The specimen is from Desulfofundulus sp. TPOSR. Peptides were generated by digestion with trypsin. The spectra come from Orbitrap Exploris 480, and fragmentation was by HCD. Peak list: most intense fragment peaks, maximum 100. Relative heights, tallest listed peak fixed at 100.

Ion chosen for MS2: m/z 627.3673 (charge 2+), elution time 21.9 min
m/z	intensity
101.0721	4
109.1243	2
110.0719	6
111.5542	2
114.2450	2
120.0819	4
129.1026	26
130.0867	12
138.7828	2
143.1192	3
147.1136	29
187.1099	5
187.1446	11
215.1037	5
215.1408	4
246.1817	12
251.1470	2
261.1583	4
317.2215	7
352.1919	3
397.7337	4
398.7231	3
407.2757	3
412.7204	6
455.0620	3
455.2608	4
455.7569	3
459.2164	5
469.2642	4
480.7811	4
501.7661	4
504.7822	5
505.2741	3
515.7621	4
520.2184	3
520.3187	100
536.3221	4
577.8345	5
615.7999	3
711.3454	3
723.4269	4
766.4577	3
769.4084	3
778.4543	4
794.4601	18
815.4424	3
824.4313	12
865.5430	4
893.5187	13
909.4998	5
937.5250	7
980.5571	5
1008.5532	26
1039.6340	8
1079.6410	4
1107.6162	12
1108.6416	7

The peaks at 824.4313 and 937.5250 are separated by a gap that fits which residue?
It works out to 113.0937, which fits leucine or isoleucine (L/I) (residue mass 113.0841).

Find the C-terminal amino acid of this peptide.
Lysine [K].

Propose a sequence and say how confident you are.
VDPERNLLAVK
Estimated probability: 99%

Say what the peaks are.
y1+ at 147.1136; y2+ at 246.1817; y3+ at 317.2215; y7++ at 407.2757; y9+ at 1039.6340; y9++ at 520.3187; y10++ at 577.8345; b2+ at 215.1037; b6+ at 711.3454; b7+ at 824.4313; b7++ at 412.7204; b8+ at 937.5250; b8++ at 469.2642; b9+ at 1008.5532; b9++ at 504.7822; b10+ at 1107.6162; y1-H2O+ at 129.1026; y1-NH3+ at 130.0867; a2+ at 187.1099; a9+ at 980.5571